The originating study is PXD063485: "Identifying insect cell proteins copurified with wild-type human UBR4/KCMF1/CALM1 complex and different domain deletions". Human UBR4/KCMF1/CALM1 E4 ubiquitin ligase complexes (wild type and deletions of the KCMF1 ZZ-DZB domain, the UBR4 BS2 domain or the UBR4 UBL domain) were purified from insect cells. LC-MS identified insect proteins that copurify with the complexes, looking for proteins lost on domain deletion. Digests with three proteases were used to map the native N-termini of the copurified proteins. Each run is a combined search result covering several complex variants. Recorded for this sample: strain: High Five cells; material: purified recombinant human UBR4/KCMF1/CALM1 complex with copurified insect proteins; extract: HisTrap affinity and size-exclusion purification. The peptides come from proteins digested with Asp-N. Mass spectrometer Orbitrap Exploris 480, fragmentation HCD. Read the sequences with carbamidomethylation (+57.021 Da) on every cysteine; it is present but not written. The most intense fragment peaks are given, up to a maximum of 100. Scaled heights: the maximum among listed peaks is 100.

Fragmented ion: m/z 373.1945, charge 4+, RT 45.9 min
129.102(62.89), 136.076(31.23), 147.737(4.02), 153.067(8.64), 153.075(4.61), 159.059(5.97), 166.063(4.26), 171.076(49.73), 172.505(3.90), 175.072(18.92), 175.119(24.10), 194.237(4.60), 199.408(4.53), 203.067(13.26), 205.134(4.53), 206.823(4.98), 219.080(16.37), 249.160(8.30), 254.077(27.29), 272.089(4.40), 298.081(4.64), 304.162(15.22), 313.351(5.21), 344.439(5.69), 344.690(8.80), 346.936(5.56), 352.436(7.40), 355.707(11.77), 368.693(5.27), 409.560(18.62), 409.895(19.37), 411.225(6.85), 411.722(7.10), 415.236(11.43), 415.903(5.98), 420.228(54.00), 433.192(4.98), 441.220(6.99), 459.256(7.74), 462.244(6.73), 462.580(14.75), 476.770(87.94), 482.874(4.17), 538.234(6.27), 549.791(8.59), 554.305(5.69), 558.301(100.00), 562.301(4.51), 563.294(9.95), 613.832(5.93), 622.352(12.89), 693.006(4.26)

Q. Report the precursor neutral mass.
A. 1488.749 Da, calculated as (m/z − 1.00728) × 4.

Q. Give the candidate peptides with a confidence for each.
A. DMKYLERIHER 99%

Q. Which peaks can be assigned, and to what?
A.
558.30: y8++
476.77: y7++
420.23: y6++
136.08: Y immonium
175.12: y1+
219.08: a2+
304.16: y2+
622.35: y9++
355.71: y5++
415.24: y9+++
344.69: y10++++ 13C
549.79: y8-NH3++
411.72: y6-H2O++ 13C
441.22: y3+
411.23: y6-H2O++
538.23: b4+
613.83: y9-NH3++
554.31: y4+
344.44: y10++++
368.69: parent-H2O++++
562.30: internal YLER